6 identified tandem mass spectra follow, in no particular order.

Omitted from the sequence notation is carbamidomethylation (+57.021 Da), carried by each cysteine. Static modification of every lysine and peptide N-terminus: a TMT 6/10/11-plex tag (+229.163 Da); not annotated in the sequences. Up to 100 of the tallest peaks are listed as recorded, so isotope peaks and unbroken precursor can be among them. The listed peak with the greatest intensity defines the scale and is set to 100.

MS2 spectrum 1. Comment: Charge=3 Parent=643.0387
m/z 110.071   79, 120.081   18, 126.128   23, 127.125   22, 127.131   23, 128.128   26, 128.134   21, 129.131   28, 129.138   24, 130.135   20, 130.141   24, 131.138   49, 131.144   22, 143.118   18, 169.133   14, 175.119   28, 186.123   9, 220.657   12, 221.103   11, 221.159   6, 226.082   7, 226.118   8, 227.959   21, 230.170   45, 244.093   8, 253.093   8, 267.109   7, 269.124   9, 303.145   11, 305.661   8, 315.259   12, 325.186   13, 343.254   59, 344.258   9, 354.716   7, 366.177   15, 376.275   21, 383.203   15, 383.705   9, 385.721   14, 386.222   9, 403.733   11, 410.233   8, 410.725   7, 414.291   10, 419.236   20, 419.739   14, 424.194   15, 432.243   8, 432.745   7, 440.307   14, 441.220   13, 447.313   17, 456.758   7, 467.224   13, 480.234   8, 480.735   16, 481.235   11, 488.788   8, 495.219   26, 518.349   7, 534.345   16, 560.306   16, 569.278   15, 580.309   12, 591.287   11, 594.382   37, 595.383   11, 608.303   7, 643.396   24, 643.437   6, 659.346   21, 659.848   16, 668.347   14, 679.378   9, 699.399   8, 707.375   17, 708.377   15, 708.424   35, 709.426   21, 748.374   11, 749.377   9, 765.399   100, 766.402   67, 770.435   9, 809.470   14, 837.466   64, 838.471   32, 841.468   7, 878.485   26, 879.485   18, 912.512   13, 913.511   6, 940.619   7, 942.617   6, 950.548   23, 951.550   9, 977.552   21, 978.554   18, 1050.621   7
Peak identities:
175.119 → y1
441.220 → y3
569.278 → y4
668.347 → y5
765.399 → y6
383.203 → y6^2+
878.485 → y7
977.552 → y8
343.254 → b1
440.307 → b2
594.382 → b4
708.424 → b5
837.466 → b6
950.548 → b7
424.194 → y3-NH3
748.374 → y6-NH3
315.259 → a1
809.470 → a6
226.082 → internal NE-H2O
244.093 → internal NE
267.109 → internal HE
269.124 → internal PGN
325.186 → internal PVQ
366.177 → internal PPGN
495.219 → internal PPGNE
591.287 → internal PVQHE
608.303 → internal PPGNEL
110.071 → imm. H
230.170 → intact tag
126.128 → reporter ion
127.125 → reporter ion
127.131 → reporter ion
128.128 → reporter ion
128.134 → reporter ion
129.131 → reporter ion
129.138 → reporter ion
130.135 → reporter ion
130.141 → reporter ion
131.138 → reporter ion
131.144 → reporter ion
344.258 → b1 M+1
383.705 → y6^2+ M+1
595.383 → b4 M+1
709.426 → b5 M+1
749.377 → y6-NH3 M+1
766.402 → y6 M+1
838.471 → b6 M+1
879.485 → y7 M+1
951.550 → b7 M+1
978.554 → y8 M+1
Match: LPPGNELVIPVQHER
Certainty: 99%
Alternatives: nothing close
Monoisotopic mass: 1926.0890 Da | Precursor mass error: +2.7 ppm | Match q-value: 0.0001 | Order taken from the database: P3-G4, H13-E14

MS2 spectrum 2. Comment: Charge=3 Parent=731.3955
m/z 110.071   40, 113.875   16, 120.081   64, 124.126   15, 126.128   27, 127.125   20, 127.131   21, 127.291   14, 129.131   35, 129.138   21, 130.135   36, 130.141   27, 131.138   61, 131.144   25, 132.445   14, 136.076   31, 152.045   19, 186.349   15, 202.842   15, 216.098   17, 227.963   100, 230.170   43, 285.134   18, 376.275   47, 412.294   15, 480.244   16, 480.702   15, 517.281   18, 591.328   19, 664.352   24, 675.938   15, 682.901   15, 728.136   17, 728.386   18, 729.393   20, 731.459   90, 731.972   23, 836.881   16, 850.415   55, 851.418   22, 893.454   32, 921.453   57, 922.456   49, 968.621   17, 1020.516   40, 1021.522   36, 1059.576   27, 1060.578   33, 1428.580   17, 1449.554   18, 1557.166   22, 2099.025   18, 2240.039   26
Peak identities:
591.328 → y5
728.386 → y6
1059.576 → y9
517.281 → b3
664.352 → b4
850.415 → b6
921.453 → b7
1020.516 → b8
893.454 → a7
110.071 → imm. H
120.081 → imm. F
230.170 → intact tag
126.128 → reporter ion
127.125 → reporter ion
127.131 → reporter ion
129.131 → reporter ion
129.138 → reporter ion
130.135 → reporter ion
130.141 → reporter ion
131.138 → reporter ion
131.144 → reporter ion
851.418 → b6 M+1
922.456 → b7 M+1
1021.522 → b8 M+1
1060.578 → y9 M+1
Match: GTEFEGAVIALFHLMATR
Certainty: 90%
Alternatives: nothing close
Monoisotopic mass: 2191.1663 Da | Precursor mass error: -0.7 ppm | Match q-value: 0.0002 | Order taken from the database: G1-E3, E5-G6, A10-F12, L14-R18

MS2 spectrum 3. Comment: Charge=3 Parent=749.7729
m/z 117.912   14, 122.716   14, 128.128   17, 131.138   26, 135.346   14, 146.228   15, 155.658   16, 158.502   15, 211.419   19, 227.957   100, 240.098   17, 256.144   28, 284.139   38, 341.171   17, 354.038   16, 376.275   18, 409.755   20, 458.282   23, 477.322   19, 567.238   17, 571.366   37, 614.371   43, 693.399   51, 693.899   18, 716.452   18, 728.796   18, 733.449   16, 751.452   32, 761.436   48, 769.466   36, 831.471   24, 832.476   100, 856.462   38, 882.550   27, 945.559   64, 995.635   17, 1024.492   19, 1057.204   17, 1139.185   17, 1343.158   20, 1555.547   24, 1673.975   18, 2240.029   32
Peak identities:
376.275 → y1
477.322 → y2
693.399 → y4
856.462 → y5
458.282 → b2
571.366 → b3
769.466 → b5
882.550 → b6
995.635 → b7
751.452 → b5-H2O
128.128 → reporter ion
131.138 → reporter ion
Match: DLLPTLLPWLYSETK
Certainty: 99%
Alternatives: nothing close
Monoisotopic mass: 2246.2968 Da | Precursor mass error: +0.0 ppm | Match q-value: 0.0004 | Order taken from the database: D1-L2, P4-T5, P8-L10, S12-E13

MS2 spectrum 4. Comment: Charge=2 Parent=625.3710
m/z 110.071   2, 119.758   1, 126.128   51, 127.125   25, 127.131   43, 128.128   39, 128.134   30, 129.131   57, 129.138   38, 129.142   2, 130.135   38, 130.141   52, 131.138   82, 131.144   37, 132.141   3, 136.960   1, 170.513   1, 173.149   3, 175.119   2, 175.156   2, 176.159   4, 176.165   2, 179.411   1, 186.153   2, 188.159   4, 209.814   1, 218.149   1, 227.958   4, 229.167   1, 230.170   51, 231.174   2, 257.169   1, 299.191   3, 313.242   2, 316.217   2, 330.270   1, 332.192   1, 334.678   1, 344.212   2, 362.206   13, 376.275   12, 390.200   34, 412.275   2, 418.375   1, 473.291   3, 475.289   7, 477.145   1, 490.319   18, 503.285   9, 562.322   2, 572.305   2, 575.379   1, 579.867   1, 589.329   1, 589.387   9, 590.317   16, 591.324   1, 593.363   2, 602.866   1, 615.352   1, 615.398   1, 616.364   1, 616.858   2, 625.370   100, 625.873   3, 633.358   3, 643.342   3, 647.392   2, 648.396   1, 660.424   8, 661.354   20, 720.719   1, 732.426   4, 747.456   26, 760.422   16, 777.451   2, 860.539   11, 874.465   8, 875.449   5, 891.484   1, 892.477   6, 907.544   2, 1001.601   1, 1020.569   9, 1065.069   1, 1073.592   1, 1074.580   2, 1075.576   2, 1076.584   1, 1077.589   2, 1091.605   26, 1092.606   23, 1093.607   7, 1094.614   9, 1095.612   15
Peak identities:
376.275 → y1
490.319 → y2
589.387 → y3
660.424 → y4
747.456 → y5
860.539 → y6
390.200 → b1
503.285 → b2
590.317 → b3
661.354 → b4
760.422 → b5
874.465 → b6
473.291 → y2-NH3
572.305 → b3-H2O
643.342 → b4-H2O
362.206 → a1
475.289 → a2
562.322 → a3
633.358 → a4
732.426 → a5
616.364 → p-H2O^2+
616.858 → p-NH3^2+
625.370 → p^2+
230.170 → intact tag
126.128 → reporter ion
127.125 → reporter ion
127.131 → reporter ion
128.128 → reporter ion
128.134 → reporter ion
129.131 → reporter ion
129.138 → reporter ion
129.142 → reporter ion
130.135 → reporter ion
130.141 → reporter ion
131.138 → reporter ion
131.144 → reporter ion
132.141 → reporter ion M+1
231.174 → intact tag M+1
591.324 → b3 M+1
625.873 → p^2+ M+1
Match: CISAVNK
Certainty: 99%
Alternatives: nothing close
Monoisotopic mass: 1248.7266 Da | Precursor mass error: +0.7 ppm | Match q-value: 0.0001 | Order taken from the database: none

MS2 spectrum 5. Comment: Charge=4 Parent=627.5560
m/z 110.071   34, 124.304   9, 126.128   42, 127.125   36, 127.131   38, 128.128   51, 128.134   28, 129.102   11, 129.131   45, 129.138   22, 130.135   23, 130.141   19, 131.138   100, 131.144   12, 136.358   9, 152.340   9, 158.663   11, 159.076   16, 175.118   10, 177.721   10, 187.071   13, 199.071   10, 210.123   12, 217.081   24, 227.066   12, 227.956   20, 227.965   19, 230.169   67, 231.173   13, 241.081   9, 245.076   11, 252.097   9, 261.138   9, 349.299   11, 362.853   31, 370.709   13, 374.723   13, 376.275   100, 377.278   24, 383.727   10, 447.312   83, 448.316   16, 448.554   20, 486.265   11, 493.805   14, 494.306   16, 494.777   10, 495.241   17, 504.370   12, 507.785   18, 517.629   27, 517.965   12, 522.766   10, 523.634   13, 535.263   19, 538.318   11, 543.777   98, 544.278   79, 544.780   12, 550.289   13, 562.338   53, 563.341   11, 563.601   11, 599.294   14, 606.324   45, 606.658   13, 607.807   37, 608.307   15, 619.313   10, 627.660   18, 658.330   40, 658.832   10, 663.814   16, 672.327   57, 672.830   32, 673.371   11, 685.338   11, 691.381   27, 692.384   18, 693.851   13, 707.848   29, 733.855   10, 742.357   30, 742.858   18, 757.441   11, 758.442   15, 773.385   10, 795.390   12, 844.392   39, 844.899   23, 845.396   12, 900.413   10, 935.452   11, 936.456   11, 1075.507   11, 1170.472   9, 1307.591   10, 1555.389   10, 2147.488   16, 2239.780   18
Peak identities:
376.275 → y1
447.312 → y2
562.338 → y3
691.381 → y4
935.452 → y6
486.265 → b7^2+
543.777 → b8^2+
362.853 → b8^3+
607.807 → b9^2+
672.327 → b10^2+
448.554 → b10^3+
707.848 → b11^2+
844.392 → b14^2+
673.371 → y4-H2O
1075.507 → y8-H2O
535.263 → b8-NH3^2+
599.294 → b9-NH3^2+
663.814 → b10-NH3^2+
742.357 → b12-H2O^2+
159.076 → internal AS
187.071 → internal EG
217.081 → internal DE-CO
227.066 → internal DE-H2O
245.076 → internal DE
230.169 → intact tag
126.128 → reporter ion
127.125 → reporter ion
127.131 → reporter ion
128.128 → reporter ion
128.134 → reporter ion
129.131 → reporter ion
129.138 → reporter ion
130.135 → reporter ion
130.141 → reporter ion
131.138 → reporter ion
131.144 → reporter ion
231.173 → intact tag M+1
377.278 → y1 M+1
448.316 → y2 M+1
544.278 → b8^2+ M+1
544.780 → b8^2+ M+2
563.341 → y3 M+1
608.307 → b9^2+ M+1
672.830 → b10^2+ M+1
692.384 → y4 M+1
742.858 → b12-H2O^2+ M+1
844.899 → b14^2+ M+1
845.396 → b14^2+ M+2
936.456 → y6 M+1
Match: RREEGGGDQEASADEEDAK
Certainty: 99%
Alternatives: nothing close
Monoisotopic mass: 2506.1937 Da | Precursor mass error: +0.5 ppm | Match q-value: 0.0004 | Order taken from the database: R1-G7, S12-A13

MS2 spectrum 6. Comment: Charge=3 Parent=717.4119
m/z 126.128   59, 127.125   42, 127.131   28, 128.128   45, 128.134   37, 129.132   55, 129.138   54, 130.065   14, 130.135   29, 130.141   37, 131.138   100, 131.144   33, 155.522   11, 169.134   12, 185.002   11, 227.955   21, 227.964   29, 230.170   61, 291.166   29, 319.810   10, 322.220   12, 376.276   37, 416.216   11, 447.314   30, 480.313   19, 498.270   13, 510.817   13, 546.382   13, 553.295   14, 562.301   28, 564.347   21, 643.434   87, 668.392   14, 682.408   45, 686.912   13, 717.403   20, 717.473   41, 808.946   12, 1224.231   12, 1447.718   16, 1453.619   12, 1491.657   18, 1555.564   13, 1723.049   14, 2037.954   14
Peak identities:
376.276 → y1
447.314 → y2
546.382 → y3
643.434 → y4
322.220 → y4^2+
480.313 → b2
682.408 → b4
498.270 → b7^2+
562.301 → b8^2+
553.295 → b8-H2O^2+
230.170 → intact tag
126.128 → reporter ion
127.125 → reporter ion
127.131 → reporter ion
128.128 → reporter ion
128.134 → reporter ion
129.132 → reporter ion
129.138 → reporter ion
130.135 → reporter ion
130.141 → reporter ion
131.138 → reporter ion
131.144 → reporter ion
Match: LHTTPESQVADVPVAK
Certainty: 99%
Alternatives: nothing close
Monoisotopic mass: 2149.2149 Da | Precursor mass error: -0.5 ppm | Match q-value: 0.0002 | Order taken from the database: L1-H2, P5-S7, V9-V12

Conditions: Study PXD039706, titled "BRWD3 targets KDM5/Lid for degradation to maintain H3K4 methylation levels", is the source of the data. The sample was prepared from Drosophila melanogaster. Recorded for this sample: material: embryos; time: 18-24 h after egg laying; extract: anti-HA immunoprecipitation; mixed conditions: BRWD3-HA IP and Oregon-R control IP, 3 replicates each. Proteolysis was carried out with trypsin. The mass spectrometer used was Orbitrap Fusion, with HCD as the fragmentation method.